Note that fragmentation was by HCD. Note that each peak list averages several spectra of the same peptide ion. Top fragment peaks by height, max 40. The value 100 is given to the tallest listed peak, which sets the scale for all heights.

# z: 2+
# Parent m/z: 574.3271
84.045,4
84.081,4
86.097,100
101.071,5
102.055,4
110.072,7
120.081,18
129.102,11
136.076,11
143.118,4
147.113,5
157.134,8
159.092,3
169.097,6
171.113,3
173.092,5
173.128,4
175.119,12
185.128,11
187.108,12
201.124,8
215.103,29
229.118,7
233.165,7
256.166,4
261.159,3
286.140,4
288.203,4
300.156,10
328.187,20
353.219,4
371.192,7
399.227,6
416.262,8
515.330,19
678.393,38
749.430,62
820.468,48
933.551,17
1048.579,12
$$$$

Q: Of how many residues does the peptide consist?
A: Number of residues: 10.

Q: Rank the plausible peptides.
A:
- VDLAAYVQLR | confident

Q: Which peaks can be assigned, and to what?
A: y1 (175.119), y2 (288.203), y3 (416.262), y4 (515.330), y5 (678.393), y6 (749.430), y7 (820.468), y8 (933.551), y9 (1048.579), b2 (215.103), b3 (328.187), b4 (399.227), a2 (187.108), internal LA-CO (157.134), internal LA (185.128), internal DL-CO (201.124), internal DL (229.118), internal LAA (256.166), internal DLA (300.156), internal DLAA (371.192), Q-NH3 immonium (84.045), L/I immonium (86.097), Q immonium (101.071), Y immonium (136.076)

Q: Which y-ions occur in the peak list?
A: y1, y2, y3, y4, y5, y6, y7, y8 and y9.

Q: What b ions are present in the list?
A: b2, b3 and b4.